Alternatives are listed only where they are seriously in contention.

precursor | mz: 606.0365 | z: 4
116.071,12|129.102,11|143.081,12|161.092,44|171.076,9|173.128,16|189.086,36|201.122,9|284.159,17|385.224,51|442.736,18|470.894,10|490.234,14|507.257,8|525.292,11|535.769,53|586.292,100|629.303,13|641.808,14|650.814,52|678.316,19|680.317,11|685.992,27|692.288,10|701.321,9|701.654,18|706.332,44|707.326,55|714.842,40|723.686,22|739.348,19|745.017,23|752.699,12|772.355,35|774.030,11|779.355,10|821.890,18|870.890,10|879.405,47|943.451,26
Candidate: TSLSM(+15.99)KDVDQETGEDLNPNRR
Confidence: 0.99
Modifications: oxidation on M5
Formula: C96H161N31O40S
Precursor mass error: -2.8 ppm
Explained intensity: 82%
Bonds covered: 15 of 20
Observed mass: 2420.117 Da
Residues whose order the peaks leave open: L16-R21
Labelled peaks:
161.092,a2+
171.076,b2-H2O+
173.128,internal SL-CO
189.086,b2+
201.122,internal SL
284.159,b3-H2O+
385.224,y6++
442.736,y7++
490.234,internal M(+15.99)KDV
507.257,y8++
525.292,y4-NH3+
535.769,y9++
586.292,y10++
629.303,y16+++
641.808,y11-H2O++
650.814,y11++
678.316,y17+++
706.332,y12-NH3++
707.326,y18+++
714.842,y12++
745.017,y19+++
772.355,y13++
774.030,y20+++
779.355,b7+
821.890,y14++
870.890,y15-NH3++
879.405,y15++
943.451,y16++

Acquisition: Taxon: Homo sapiens. Peptides were produced with trypsin as the protease. The fragmentation method was HCD.